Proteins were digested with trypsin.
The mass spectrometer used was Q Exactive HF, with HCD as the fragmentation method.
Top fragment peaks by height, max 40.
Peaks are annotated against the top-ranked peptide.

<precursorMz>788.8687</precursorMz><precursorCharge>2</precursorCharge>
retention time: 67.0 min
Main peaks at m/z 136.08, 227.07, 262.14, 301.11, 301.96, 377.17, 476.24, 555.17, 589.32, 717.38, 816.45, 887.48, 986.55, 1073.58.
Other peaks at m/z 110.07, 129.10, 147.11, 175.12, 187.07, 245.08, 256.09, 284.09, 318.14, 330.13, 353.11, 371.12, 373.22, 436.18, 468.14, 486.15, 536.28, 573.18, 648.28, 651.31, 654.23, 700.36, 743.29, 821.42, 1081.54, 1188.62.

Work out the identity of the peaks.
147.11 [y1] | 262.14 [y2] | 377.17 [y3] | 476.24 [y4] | 589.32 [y5] | 717.38 [y6] | 816.45 [y7] | 887.48 [y8] | 986.55 [y9] | 1073.58 [y10] | 1188.62 [y11] | 245.08 [b2] | 129.10 [y1-H2O] | 700.36 [y6-NH3] | 227.07 [b2-H2O] | 284.09 [b3-H2O] | 371.12 [b4-H2O] | 486.15 [b5-H2O] | 573.18 [b6-H2O] | 743.29 [b8-H2O] | 330.13 [internal VDD]

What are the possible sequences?
EDGSDSVAVQLVDDK
Certainty: very strong, 99%

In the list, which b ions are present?
b2.

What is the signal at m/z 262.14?
The peak at m/z 262.14 is assigned to y2, which represents the last 2 residues (DK), charge 1+.

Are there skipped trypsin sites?
Zero missed sites.